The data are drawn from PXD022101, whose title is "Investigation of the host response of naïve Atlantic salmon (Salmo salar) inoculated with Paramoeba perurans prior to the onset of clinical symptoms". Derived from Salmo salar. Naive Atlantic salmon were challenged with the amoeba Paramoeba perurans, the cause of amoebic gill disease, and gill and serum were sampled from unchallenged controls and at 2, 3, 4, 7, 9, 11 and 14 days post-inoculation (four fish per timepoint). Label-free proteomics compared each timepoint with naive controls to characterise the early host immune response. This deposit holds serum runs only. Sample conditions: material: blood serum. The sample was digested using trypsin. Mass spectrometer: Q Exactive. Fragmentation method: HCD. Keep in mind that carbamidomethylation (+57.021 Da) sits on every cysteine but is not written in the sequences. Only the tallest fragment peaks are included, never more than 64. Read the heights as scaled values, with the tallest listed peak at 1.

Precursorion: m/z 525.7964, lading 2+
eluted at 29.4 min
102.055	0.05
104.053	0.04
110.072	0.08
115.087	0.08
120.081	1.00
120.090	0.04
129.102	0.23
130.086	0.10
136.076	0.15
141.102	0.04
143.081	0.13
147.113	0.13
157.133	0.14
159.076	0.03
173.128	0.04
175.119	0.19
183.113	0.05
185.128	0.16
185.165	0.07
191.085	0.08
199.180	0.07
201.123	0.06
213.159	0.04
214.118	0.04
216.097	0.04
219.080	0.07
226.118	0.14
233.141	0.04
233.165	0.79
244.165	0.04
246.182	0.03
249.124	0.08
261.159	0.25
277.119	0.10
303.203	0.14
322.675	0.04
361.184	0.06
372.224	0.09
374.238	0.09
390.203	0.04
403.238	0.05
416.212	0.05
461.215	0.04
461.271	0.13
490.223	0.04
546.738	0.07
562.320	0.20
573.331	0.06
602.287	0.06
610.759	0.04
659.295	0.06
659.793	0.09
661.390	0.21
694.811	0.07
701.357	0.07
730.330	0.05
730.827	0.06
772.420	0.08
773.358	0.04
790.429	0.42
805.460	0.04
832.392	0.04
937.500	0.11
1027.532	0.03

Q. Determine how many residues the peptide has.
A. Residue count: 10.

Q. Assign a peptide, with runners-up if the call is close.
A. {"LFEVTSAGVK": "almost certain"}

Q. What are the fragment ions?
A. {"y1 +K": 147.113, "y2 +V": 246.182, "y3 +G": 303.203, "y4 +A": 374.238, "y5 +S": 461.271, "y6 +T": 562.320, "y7 +V": 661.390, "y8 +E": 790.429, "y9 +F": 937.500, "b2 +LF": 261.159, "b3 +E": 390.203, "y1-H2O": 129.102, "y1-NH3": 130.086, "y8-H2O": 772.420, "a2": 233.165, "internal SA": 159.076, "internal VT-CO": 173.128, "internal VT-H2O": 183.113, "internal VT": 201.123, "internal SAG": 216.097, "internal FE-CO": 249.124, "internal FE": 277.119, "imm(E)": 102.055, "imm(F)": 120.081}

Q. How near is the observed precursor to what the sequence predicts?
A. Theoretical m/z 525.7951; mass error +2.4 ppm.

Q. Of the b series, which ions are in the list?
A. b2 and b3.

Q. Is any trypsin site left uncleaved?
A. No missed cleavages.

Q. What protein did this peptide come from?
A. Apolipoprotein B-100 (LOC123723740, A0A1S3M8S7), residues 916 to 925 (shared; other genes: 1).